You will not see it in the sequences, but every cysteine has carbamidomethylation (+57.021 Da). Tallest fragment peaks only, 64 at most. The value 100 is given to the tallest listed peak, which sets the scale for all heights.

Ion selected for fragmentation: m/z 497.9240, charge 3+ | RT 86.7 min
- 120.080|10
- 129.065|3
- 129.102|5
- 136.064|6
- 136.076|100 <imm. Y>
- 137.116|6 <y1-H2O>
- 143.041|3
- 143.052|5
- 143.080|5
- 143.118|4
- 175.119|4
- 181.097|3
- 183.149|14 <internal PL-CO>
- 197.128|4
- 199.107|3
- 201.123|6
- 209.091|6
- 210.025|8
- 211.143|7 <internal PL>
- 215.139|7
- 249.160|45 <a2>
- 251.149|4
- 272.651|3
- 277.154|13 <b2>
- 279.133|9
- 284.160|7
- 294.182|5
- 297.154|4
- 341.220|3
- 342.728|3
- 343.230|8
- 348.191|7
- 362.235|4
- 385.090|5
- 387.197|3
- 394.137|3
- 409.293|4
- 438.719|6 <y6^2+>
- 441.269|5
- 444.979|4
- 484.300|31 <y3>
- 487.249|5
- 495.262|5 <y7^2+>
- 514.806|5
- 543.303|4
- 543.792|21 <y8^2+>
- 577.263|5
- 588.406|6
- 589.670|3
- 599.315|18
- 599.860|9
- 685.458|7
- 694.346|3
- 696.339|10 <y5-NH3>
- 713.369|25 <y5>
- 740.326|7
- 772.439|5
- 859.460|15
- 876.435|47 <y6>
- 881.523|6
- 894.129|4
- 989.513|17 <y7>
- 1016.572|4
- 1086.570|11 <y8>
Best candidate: YLEPLYNDYR[+10.0083]K[+8.0142]
ID confidence: 99%
Modifications: a heavy SILAC label on R10 and a heavy SILAC label on K11; Calculated mass: 1490.7524 Da; Matched intensity: 57%; Backbone bonds with an ion: 6 of 10; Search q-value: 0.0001; Organism: Homo sapiens; Neutral mass: 1490.750 Da; Residues the ladder does not order: Y1-L2, N7-D8, Y9-K11

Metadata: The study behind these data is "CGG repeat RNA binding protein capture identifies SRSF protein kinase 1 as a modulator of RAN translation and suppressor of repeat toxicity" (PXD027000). Species of origin: Homo sapiens. The study captures proteins bound to CGG repeat RNA inside cells to find regulators of repeat-associated non-AUG (RAN) translation in FXTAS. HEK293T cells were SILAC-labelled, with light cells expressing a PP7-tagged AUG-nLuc control RNA, medium cells a CGG100 repeat RNA and heavy cells a GGGGCC70 repeat RNA. Tagged RNAs were pulled down via FLAG-tagged PP7 coat protein under basal conditions or after thapsigargin-induced stress, in two independent experiments. Conditions of this sample: strain: HEK293T; material: cells; extract: FLAG pull-down of PP7-tagged RNA. Proteolytic enzyme: trypsin. Acquisition: HCD on Orbitrap Fusion.